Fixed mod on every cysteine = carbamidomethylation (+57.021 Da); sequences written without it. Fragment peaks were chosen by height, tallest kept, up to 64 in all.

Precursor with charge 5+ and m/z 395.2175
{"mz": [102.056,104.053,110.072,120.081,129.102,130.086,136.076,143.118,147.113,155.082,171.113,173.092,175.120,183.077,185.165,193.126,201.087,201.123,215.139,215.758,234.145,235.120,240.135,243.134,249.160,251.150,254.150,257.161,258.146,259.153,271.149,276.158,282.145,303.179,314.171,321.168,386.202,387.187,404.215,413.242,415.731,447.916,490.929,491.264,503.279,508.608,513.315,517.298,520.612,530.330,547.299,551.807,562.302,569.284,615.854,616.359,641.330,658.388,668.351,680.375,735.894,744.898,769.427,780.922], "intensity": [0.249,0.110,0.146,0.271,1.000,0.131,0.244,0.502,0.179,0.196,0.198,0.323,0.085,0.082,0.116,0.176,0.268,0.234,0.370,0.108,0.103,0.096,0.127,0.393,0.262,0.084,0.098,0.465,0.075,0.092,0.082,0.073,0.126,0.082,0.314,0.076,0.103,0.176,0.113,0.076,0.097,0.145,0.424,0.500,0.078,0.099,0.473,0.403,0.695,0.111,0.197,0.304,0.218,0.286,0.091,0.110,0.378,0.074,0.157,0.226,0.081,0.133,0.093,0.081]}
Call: LEAVAEEKPHVKPYFSK
How sure: 99%
PTMs: none; Chemical formula: C92H142N22O26; Backbone bonds with an ion: 12 of 16; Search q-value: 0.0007; Neutral mass: 1971.051 Da; Stretches of unproven order: L1-E2, H10-V11, P13-F15
Peak labels:
Imm-E	102.056
Imm-H	110.072
Imm-F	120.081
y1-H2O	129.102
y1-NH3	130.086
Imm-Y	136.076
y1	147.113
a2	215.139
y2	234.145
b2	243.134
b3	314.171
y5^2	321.168
int EEK	387.187
b4	413.242
y8^2	503.279
y13^3	520.612
y9^2	551.807
y10^2	615.854
y10^2 isotope	616.359
y5	641.330
y11^2	680.375
y12-H2O^2	735.894
y12^2	744.898
y6	769.427

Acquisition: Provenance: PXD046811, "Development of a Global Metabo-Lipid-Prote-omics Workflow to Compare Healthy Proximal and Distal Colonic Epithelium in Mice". The analysed material came from Mus musculus. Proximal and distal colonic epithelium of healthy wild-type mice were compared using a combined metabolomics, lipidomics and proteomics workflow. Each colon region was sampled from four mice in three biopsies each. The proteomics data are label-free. Conditions of this sample: genotype: wild type; health: healthy. Enzyme used for proteolysis: trypsin. How were the spectra acquired? On Q Exactive HF-X, using HCD.